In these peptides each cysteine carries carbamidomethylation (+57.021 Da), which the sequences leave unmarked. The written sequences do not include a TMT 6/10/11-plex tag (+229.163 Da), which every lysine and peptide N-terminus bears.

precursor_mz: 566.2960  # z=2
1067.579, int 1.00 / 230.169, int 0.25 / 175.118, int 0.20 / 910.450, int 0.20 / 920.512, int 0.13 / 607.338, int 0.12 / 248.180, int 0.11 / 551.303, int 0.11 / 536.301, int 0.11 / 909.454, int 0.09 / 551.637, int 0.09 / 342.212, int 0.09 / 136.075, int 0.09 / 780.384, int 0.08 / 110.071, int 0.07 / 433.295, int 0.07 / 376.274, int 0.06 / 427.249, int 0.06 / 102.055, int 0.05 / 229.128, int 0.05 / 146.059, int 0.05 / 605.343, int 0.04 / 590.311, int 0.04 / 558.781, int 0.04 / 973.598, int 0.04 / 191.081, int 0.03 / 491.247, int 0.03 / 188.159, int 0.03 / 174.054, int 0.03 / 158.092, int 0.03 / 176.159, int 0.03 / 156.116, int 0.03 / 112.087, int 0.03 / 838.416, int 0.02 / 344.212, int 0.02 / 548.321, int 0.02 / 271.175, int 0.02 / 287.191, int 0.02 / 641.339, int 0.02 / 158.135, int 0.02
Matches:
#1 GGM[Oxidation]YW[Trp->Kynurenin]LR (40%)
#2 something else (60%)
Labelled peaks: R-NH3 immonium = 112.087; Y immonium = 136.075; y1-NH3 = 158.092; y1 = 175.118; cleaved tag = 230.169; y2-NH3 = 271.175; b1 = 287.191; b2 = 344.212; b3-CH4SO = 427.249; b3 = 491.247; b4-CH4SO = 590.311; y4 = 641.339; b5-CH4SO = 780.384

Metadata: Organism(s): Nematostella vectensis. Enzyme used for proteolysis: trypsin. Instrument for these spectra: Q Exactive.